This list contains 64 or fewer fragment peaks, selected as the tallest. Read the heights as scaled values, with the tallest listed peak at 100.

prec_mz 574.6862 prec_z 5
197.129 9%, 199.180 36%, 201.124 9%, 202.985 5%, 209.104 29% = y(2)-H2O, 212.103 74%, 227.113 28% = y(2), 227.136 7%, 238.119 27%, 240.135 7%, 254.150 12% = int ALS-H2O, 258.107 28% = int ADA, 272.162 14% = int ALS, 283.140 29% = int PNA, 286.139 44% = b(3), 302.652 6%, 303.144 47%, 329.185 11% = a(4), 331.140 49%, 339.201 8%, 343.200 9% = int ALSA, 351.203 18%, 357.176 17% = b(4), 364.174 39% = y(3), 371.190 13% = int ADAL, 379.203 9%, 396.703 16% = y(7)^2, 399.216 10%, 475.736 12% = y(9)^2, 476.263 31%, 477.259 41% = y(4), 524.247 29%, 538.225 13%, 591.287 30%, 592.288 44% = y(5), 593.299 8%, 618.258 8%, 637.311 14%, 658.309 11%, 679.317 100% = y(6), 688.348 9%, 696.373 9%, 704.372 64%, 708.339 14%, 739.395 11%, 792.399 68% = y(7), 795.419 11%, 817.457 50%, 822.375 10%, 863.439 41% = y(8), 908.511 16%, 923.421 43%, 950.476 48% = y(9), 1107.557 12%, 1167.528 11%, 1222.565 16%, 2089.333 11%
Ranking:
#1 VADALTNAVAHVDDMPNALSALSDLHAH at M+1, good, 90%
Mods: none | Chemical formula: C122H194N36O42S | Theoretical neutral mass: 2867.3872 Da | Protein: Hemoglobin subunit alpha (HBA1, P69905) | Protein positions: 63-90 | Residues whose order the peaks leave open: V1-D3, L5-L19, A27-H28

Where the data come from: The sample was obtained from Homo sapiens. Sample conditions: material: colon mucosa biopsy; clinical group: rheumatoid arthritis, gastrointestinal healthy; method: label-free LC-MS/MS, Q Exactive Plus, positive DDA. The fragments were produced by HCD.